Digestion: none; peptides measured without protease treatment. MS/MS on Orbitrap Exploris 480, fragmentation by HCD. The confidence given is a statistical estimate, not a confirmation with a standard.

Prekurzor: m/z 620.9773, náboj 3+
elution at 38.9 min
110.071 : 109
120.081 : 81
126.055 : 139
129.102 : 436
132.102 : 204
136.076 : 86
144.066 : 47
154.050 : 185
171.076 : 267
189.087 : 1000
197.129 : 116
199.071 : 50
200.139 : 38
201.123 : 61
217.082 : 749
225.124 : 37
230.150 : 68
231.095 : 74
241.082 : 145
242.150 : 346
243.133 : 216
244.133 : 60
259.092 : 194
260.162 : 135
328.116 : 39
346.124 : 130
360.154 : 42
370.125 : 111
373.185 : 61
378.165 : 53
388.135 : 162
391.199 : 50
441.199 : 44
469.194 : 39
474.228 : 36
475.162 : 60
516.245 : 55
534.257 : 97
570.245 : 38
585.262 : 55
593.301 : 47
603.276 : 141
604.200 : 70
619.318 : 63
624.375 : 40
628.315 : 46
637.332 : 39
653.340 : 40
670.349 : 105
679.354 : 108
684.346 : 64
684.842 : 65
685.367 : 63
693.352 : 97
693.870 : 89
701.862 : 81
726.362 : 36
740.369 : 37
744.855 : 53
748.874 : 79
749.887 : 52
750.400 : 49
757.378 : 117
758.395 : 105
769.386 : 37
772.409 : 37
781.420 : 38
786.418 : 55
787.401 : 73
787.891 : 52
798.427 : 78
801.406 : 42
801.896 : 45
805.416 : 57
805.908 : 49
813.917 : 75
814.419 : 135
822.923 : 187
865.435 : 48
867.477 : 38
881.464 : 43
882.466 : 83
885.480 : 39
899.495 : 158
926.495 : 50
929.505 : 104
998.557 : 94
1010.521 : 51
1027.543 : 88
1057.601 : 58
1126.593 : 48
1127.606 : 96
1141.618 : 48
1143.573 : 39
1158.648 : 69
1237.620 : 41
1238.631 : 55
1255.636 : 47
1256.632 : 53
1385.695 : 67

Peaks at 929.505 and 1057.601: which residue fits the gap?
Here the gap is 128.096, a match for lysine (K) with its residue mass of 128.095.

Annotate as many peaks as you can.
132.102 -> y1; 260.162 -> y2; 929.505 -> y8; 1057.601 -> y9; 1158.648 -> y10; 758.395 -> y13^2+; 822.923 -> y14^2+; 217.082 -> b2; 346.124 -> b3; 475.162 -> b4; 604.200 -> b5; 744.855 -> b13^2+; 242.150 -> y2-H2O; 243.133 -> y2-NH3; 1141.618 -> y10-NH3; 685.367 -> y12-NH3^2+; 749.887 -> y13-NH3^2+; 813.917 -> y14-H2O^2+; 814.419 -> y14-NH3^2+; 199.071 -> b2-H2O; 328.116 -> b3-H2O; 189.087 -> a2; 370.125 -> int EEE-H2O; 388.135 -> int EEE

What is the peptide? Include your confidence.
{"SEEEEVTKGKENQLQL": "almost certain, 99%"}

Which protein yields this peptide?
Ubiquitin carboxyl-terminal hydrolase 14 (USP14, P54578, Homo sapiens), residues 260 to 275.

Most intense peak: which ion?
You are looking at a2 at m/z 189.087, which corresponds to the first 2 residues (SE), charge 1+, minus CO.

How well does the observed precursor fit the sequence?
Against the calculated m/z of 620.9777, the error is -0.6 ppm.